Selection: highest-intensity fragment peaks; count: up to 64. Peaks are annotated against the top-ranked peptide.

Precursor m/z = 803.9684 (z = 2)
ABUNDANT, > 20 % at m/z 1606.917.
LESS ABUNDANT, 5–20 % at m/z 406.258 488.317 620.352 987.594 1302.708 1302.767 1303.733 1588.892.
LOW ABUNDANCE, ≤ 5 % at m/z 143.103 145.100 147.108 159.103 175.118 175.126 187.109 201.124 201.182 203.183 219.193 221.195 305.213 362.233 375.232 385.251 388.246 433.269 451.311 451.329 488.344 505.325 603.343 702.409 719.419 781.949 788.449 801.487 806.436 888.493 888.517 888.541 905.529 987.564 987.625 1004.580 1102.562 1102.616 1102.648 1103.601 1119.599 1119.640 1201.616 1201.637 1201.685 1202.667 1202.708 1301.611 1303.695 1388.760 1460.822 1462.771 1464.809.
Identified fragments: 175.118 y1 +R, 375.232 y3 +TV, 488.317 y4 +L, 603.343 y5 +D, 702.409 y6 +V, 801.487 y7 +V, 888.517 y8 +S, 987.594 y9 +V, 1102.616 y10 +D, 1201.685 y11 +V, 406.258 b1 +(itraq8)-T, 505.325 b2 +V, 620.352 b3 +D, 719.419 b4 +V, 905.529 b6 +SV, 1004.580 b7 +V, 1119.640 b8 +D, 788.449 b5-H2O, 1606.917 precursor, 305.213 tag ion
Rank 1: (itraq8)-TVDVSVVDLTVR
Match probability: 99%
Molecular formula: C63[13C]7H123N18[15N]O23
Theoretical neutral mass: 1605.9244 Da
Precursor error: -1.4 ppm
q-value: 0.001
Precursor neutral mass: 1605.922 Da
Order taken from the database: T10-V11

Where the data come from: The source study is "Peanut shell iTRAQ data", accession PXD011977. Organism(s): Arachis hypogaea. Sample details: run type: fraction series; material: shell; extract: high-pH reversed-phase peptide fraction; itraq channels: mixed treatment conditions. The peptides come from proteins digested with trypsin. Acquisition was done on TripleTOF 5600.